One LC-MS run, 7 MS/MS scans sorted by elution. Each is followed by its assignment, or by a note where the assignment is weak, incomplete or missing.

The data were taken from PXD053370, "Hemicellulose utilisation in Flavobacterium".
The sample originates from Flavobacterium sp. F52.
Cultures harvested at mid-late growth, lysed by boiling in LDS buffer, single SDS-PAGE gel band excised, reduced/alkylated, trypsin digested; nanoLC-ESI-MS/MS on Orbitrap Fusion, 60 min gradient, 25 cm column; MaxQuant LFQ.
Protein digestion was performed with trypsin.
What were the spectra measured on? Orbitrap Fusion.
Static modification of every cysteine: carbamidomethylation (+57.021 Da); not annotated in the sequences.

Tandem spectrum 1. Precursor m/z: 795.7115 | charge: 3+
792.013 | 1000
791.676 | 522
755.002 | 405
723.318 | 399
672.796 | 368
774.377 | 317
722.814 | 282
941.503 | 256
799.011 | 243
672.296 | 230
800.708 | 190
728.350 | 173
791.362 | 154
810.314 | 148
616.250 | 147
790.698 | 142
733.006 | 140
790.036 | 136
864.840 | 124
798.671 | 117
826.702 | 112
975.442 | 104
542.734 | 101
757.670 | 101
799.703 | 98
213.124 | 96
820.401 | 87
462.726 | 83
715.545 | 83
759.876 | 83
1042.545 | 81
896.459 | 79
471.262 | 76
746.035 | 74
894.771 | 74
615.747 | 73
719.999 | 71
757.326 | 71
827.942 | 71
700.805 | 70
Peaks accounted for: 941.503 -> y8, 471.262 -> y8^2, 1042.545 -> y9 +T, 615.747 -> b10^2, 672.296 -> b11^2 +I, 722.814 -> b12^2 +T, 774.377 -> prec-64^3, 790.036 -> prec-17^3, 672.796 -> b11^2+i, 723.318 -> b12^2+i
Top candidate: SDRELHGQCM(ox)ITPQAQQEIK
Confidence: 60%

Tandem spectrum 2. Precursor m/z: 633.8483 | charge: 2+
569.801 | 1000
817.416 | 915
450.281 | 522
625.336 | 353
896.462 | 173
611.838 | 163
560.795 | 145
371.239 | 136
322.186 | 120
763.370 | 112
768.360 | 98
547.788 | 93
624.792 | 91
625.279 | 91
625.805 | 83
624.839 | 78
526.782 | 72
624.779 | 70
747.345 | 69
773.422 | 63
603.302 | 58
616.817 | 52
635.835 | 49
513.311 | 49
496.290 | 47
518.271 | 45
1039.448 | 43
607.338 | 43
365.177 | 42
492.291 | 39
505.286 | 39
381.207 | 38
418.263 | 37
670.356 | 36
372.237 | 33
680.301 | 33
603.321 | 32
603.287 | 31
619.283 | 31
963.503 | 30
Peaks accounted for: 450.281 -> y3 +FRK, 896.462 -> y7, 526.782 -> y8^2 +R, 371.239 -> b3 +TLR, 817.416 -> b7, 560.795 -> b9^2 +FR, 518.271 -> y8-17^2, 624.839 -> prec-18^2, 625.336 -> prec-17^2
Top candidate: TLRPAYDFRK
Confidence: 90%
Monoisotopic mass: 1265.6881 Da
Order not shown by the fragments: T1-L2, P4-D7, F8-R9

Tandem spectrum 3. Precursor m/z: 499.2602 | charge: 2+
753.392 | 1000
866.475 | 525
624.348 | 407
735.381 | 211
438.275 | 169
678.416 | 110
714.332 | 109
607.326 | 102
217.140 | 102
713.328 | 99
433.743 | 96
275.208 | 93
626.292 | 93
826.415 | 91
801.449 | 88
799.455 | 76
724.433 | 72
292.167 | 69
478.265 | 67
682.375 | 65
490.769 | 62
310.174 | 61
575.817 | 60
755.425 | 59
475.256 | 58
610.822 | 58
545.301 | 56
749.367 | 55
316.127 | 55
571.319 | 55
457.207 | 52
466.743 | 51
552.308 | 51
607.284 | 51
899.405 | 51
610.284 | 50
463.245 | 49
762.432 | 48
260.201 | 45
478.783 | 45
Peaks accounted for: 275.208 -> y2 +KK, 438.275 -> y3 +Y, 624.348 -> y4 +W, 753.392 -> y5 +E, 866.475 -> y6 +I, 433.743 -> y6^2, 607.326 -> y4-17, 735.381 -> y5-18, 217.140 -> a2, 292.167 -> internal-YK, 316.127 -> internal-EW, 607.284 -> internal-EWYK
Top candidate: MIEWYKK
Confidence: 99%
Monoisotopic mass: 996.5103 Da
Order not shown by the fragments: none

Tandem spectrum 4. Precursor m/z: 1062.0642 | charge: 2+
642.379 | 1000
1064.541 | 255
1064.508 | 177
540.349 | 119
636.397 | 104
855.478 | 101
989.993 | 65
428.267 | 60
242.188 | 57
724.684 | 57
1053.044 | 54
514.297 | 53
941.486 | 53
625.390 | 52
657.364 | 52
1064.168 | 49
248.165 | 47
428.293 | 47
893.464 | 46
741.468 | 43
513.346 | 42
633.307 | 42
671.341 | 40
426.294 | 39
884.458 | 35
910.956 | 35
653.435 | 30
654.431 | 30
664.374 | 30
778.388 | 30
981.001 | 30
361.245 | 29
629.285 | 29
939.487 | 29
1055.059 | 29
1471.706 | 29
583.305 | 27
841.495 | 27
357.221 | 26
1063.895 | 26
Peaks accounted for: 248.165 -> y2 +TK, 361.245 -> y3 +L, 642.379 -> y6 +PPS, 884.458 -> y17^2, 941.486 -> y18^2 +N, 242.188 -> b2 +KI, 540.349 -> b5 +NAI, 653.435 -> b6 +L, 855.478 -> b8 +SD, 636.397 -> b6-17, 1053.044 -> prec-18^2
Top candidate: KINAILSDLPDDADPPSLTK
Confidence: 90%
Monoisotopic mass: 2122.1158 Da
Order not shown by the fragments: K1-I2, A4-I5, S7-D8, L9-D14, P15-S17, T19-K20

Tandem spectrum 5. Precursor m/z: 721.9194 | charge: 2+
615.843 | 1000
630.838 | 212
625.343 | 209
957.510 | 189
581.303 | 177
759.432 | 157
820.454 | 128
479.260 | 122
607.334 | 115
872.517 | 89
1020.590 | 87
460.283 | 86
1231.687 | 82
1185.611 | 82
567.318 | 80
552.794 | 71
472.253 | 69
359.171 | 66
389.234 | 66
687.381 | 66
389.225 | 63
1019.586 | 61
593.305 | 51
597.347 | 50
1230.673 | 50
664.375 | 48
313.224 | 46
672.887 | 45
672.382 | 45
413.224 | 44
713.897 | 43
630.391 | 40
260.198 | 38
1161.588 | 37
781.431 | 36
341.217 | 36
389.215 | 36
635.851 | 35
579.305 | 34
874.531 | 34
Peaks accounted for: 630.391 -> y5, 759.432 -> y6 +E, 872.517 -> y7 +I, 1019.586 -> y8 +F, 567.318 -> y9^2 +N, 1230.673 -> y10 +P, 615.843 -> y10^2, 672.382 -> y11^2 +I, 607.334 -> y10-17^2, 359.171 -> internal-PNF, 472.253 -> internal-IPNF, 672.887 -> y11^2+i
Top candidate: VIPNFIELDKVR
Confidence: 99%
Monoisotopic mass: 1441.8293 Da
Order not shown by the fragments: L8-R12
Probable second peptide in the scan: ALVGFHVGGFAEIK (2+), giving 260.198 -> y2, 341.217 -> b4, 625.343 -> b6, 781.431 -> b8, 820.454 -> y8, 957.510 -> y9

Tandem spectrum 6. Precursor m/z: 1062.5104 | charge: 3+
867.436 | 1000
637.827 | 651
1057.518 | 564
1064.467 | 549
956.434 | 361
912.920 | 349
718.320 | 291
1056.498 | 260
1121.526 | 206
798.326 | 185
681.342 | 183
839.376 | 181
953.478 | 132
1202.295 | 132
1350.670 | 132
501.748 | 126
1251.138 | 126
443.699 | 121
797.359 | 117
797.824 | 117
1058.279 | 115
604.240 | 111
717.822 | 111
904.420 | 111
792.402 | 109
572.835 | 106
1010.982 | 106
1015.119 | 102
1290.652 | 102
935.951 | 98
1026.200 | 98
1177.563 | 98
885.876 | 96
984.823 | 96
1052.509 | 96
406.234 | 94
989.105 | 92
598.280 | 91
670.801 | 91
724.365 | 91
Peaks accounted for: 792.402 -> y6, 637.827 -> y11^2, 681.342 -> y12^2 +S, 867.436 -> y15^2 +PQF, 953.478 -> y17^2 +TA, 1010.982 -> y18^2 +D, 1177.563 -> y21^2 +LGY, 501.748 -> b10^2, 839.376 -> b16^2, 912.920 -> b17^2 +F, 956.434 -> b18^2 +S, 717.822 -> b14-18^2, 718.320 -> b14-17^2, 904.420 -> b17-17^2, 1056.498 -> prec-18^3
Top candidate: TTNKTDGNLGYDTAPQFSPTGNLSWLQMK
Confidence: 90%
Monoisotopic mass: 3184.5135 Da
Order not shown by the fragments: T1-N8, L9-G10, T13-A14, P15-Q16, P19-L23, S24-K29

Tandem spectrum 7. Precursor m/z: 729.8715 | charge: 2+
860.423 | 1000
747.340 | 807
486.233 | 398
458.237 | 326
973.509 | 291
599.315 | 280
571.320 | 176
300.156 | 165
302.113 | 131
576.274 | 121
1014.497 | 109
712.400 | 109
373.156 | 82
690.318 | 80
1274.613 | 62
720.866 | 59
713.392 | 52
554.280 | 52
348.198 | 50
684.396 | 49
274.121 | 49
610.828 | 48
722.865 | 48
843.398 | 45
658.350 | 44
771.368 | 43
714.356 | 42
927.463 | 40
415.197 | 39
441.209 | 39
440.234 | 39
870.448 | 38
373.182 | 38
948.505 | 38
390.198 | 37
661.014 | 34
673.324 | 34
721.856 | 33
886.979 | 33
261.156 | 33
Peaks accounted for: 261.156 -> y2 +NK, 390.198 -> y3 +E, 576.274 -> y4 +W, 690.318 -> y5 +N, 747.340 -> y6 +G, 860.423 -> y7 +I, 973.509 -> y8 +I, 1274.613 -> y10 +DW, 673.324 -> y11^2 +A, 300.156 -> b3 +IAD, 486.233 -> b4 +W, 599.315 -> b5 +I, 712.400 -> b6 +I, 843.398 -> y7-17, 458.237 -> a4, 571.320 -> a5, 720.866 -> prec-18^2, 302.113 -> internal-DW, 415.197 -> internal-DWI
Top candidate: IADWIIGNWENK
Confidence: 99%
Monoisotopic mass: 1457.7303 Da
Order not shown by the fragments: N11-K12